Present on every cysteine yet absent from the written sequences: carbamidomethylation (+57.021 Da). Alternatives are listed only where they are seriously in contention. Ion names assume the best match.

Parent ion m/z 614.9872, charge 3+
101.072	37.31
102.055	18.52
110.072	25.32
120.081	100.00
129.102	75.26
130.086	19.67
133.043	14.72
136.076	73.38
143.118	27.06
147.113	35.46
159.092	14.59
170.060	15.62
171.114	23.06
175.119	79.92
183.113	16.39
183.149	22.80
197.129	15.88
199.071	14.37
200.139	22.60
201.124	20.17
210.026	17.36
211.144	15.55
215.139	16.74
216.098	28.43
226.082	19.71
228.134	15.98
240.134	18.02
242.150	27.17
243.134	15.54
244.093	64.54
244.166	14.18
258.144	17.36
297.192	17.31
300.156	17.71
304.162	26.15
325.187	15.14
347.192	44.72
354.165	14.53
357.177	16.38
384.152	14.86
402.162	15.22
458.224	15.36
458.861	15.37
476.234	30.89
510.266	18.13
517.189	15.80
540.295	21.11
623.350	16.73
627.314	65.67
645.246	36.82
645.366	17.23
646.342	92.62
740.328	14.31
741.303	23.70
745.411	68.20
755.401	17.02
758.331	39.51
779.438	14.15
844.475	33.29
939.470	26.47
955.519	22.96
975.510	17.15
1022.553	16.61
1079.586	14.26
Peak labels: 147.11 y1 +K | 347.19 y3 +AE | 476.23 y4 +E | 646.34 y6 +GI | 745.41 y7 +V | 844.48 y8 +V | 244.09 b2 +NE | 402.16 b4 +SA | 517.19 b5 +D | 645.25 b6 +Q | 758.33 b7 +L | 129.10 y1-H2O | 130.09 y1-NH3 | 258.14 y2-H2O | 458.22 y4-H2O | 226.08 b2-H2O | 384.15 b4-H2O | 740.33 b7-H2O | 741.30 b7-NH3 | 216.10 a2 | 300.16 int. GIE | 357.18 int. DQL | 101.07 Q immonium | 102.06 E immonium
Best candidate: NESADQLIQVVGIEAEK
Match probability: 99%
Modifications: none
Precursor mass error: +1.5 ppm
Intensity explained: 45%
From protein: Dynein axonemal heavy chain 17 (DNAH17, Q9UFH2)
Protein positions: 3077-3093
Species: Homo sapiens
Measured neutral mass: 1841.940 Da

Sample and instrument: The sample under study is from Homo sapiens. Conditions of this sample: material: ejaculated spermatozoa. The digesting enzyme was trypsin. The experiment used HCD for fragmentation.